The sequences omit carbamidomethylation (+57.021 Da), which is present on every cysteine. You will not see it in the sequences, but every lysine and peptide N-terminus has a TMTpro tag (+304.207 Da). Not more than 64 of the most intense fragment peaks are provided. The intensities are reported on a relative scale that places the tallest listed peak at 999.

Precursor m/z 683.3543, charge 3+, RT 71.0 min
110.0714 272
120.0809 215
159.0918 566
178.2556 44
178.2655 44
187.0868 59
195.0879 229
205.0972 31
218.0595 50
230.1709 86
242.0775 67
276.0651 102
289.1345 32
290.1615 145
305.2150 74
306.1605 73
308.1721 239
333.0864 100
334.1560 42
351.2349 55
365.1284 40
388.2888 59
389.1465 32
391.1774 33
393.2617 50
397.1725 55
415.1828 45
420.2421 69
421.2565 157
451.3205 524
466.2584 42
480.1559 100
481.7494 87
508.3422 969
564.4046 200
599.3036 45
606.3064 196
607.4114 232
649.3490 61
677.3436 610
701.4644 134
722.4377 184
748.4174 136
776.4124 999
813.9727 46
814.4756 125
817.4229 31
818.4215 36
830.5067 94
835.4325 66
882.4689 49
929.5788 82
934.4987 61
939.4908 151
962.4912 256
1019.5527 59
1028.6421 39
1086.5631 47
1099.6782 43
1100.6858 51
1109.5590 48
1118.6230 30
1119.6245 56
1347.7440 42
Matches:
- DGEAVWFGCDVGK - secure
Chemical formula: C79[13C]14H140N18[15N]4O27S; Monoisotopic mass: 2047.0330 Da; Share of listed intensity explained: 67%; Bond coverage: 11 of 12; Source protein: Bleomycin hydrolase (Blmh, Q8R016); Protein's organism: Mus musculus
Ion assignments: 120.0809 = Imm-F; 159.0918 = Imm-W; 205.0972 = FG internal; 218.0595 = GC internal; 276.0651 = CD internal; 305.2150 = cleaved tag; 306.1605 = WF-CO internal; 333.0864 = GCD internal; 334.1560 = WF internal; 365.1284 = FGC internal; 391.1774 = WFG internal; 420.2421 = b1; 451.3205 = y1; 480.1559 = FGCD internal; 508.3422 = y2; 606.3064 = b3; 607.4114 = y3; 649.3490 = a4; 677.3436 = b4; 722.4377 = y4; 748.4174 = a5; 776.4124 = b5; 882.4689 = y5; 934.4987 = a6; 939.4908 = y6; 962.4912 = b6; 1086.5631 = y7; 1109.5590 = b7

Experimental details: The sample is from Mus musculus. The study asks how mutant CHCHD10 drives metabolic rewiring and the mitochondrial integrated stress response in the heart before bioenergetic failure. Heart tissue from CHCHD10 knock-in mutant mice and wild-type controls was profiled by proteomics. Sample details: material: heart. Digestion: trypsin. Which instrument and fragmentation? Orbitrap Fusion Lumos and HCD.